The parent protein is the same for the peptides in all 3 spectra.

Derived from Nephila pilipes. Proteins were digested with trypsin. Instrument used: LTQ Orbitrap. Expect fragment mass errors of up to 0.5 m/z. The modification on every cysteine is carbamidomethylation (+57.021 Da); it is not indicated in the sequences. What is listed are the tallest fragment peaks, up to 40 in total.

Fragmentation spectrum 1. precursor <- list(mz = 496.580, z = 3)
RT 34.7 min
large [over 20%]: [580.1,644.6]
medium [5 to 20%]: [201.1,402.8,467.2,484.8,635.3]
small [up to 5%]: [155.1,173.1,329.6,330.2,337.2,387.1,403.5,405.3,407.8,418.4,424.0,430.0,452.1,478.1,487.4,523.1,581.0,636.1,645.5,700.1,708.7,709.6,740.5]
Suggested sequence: AEEPQEFRPQTR (0.99)
Interpreted peaks: 402.8 y6^2 | 580.1 y9^2 | 644.6 y10^2 | 430.0 y10^3 | 201.1 b2 | 330.2 b3 | 635.3 y10-H2O^2 | 173.1 a2

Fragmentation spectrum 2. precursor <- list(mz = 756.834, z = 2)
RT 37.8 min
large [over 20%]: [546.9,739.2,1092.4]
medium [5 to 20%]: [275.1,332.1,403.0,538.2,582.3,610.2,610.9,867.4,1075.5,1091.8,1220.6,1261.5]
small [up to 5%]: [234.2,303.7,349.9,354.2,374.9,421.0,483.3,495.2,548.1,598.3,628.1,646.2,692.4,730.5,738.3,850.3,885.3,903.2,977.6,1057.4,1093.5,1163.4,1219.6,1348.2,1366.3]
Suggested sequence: EYGAPQQEDNFSK (0.99)
Interpreted peaks: 234.2 y2 | 495.2 y4 | 610.2 y5 | 739.2 y6 | 867.4 y7 | 1092.4 y9 | 546.9 y9^2 | 582.3 y10^2 | 1220.6 y11 | 610.9 y11^2 | 692.4 y12^2 | 421.0 b4 | 646.2 b6 | 903.2 b8 | 850.3 y7-NH3 | 1075.5 y9-NH3 | 275.1 b2-H2O | 332.1 b3-H2O | 403.0 b4-H2O | 628.1 b6-H2O | 885.3 b8-H2O | 1261.5 b11-H2O | 538.2 y9-H2O^2 or y9-NH3^2 | 1093.5 y9 M+1

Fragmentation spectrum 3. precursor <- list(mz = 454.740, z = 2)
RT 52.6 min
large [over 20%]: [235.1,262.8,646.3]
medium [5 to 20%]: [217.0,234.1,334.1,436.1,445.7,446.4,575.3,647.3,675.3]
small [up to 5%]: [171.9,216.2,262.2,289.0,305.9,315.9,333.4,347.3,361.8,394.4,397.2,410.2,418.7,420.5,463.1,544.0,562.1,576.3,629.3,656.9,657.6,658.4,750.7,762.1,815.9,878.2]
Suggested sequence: DFAEVLSK (0.99)
Interpreted peaks: 234.1 y2 | 347.3 y3 | 575.3 y5 | 646.3 y6 | 397.2 y7^2 | 262.8 b2 | 334.1 b3 | 562.1 b5 | 675.3 b6 | 762.1 b7 | 217.0 y2-NH3 | 315.9 b3-H2O | 544.0 b5-H2O | 235.1 a2 | 445.7 prec-H2O^2 | 576.3 y5 M+1 | 647.3 y6 M+1

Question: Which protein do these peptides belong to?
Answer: Uncharacterized protein (AVEN_10361_1, A0A8X6T7G4).

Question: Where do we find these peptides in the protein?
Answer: EYGAPQQEDNFSK (348-360), DFAEVLSK (377-384), AEEPQEFRPQTR (735-746).

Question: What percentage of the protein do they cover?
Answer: Coverage 4% (33/845 residues).